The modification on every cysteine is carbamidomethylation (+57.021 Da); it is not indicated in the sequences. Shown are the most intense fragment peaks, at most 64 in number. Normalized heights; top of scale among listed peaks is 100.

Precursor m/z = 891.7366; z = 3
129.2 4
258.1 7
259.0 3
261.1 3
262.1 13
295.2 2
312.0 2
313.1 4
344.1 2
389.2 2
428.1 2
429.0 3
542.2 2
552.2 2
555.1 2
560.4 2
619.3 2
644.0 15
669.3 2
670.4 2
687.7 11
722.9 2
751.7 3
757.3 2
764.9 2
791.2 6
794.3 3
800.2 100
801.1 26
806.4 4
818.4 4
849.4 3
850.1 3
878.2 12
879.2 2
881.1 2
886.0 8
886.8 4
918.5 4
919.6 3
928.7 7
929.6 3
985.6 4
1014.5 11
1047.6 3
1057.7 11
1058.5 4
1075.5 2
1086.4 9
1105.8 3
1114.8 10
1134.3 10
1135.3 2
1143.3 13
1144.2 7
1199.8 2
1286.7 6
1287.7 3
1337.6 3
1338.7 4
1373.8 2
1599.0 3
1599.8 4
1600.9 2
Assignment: AGEMGGGSGNTGVPGASPAAEGNKNQDSR
P(correct): 0.99
Precursor mass error: +1.3 ppm; Matched intensity: 68%; Bonds covered: 18 of 28; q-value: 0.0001; Order not fixed by the main ion series: A1-G2, S8-G9, G12-V13, P18-A20, G22-K24, N25-D27, S28-R29
Peaks accounted for:
129.2,b2
258.1,b3
262.1,y2
389.2,b4
542.2,b7-H2O
619.3,y5
644.0,y12++
687.7,y13++
722.9,y14++
751.7,y15++
800.2,y16++
806.4,y26+++
818.4,b10
878.2,y18++
886.0,prec-H2O+++
918.5,y8
928.7,y19++
985.6,y20++
1047.6,y9
1057.7,y22++
1075.5,b13
1086.4,y23++
1114.8,y24++
1134.3,y25-H2O++
1143.3,y25++
1286.7,y12
1287.7,y12 M+1
1373.8,y13
1599.0,y16

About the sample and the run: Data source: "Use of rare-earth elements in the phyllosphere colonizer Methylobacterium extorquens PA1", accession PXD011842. The sample was obtained from Methylorubrum extorquens PA1. Sample conditions: strain: PA1; material: bacterial cells. Cleavage enzyme: trypsin. The instrument was Orbitrap Fusion, and the fragmentation method was HCD. Low-resolution MS/MS; allow 0.5 m/z on fragment masses.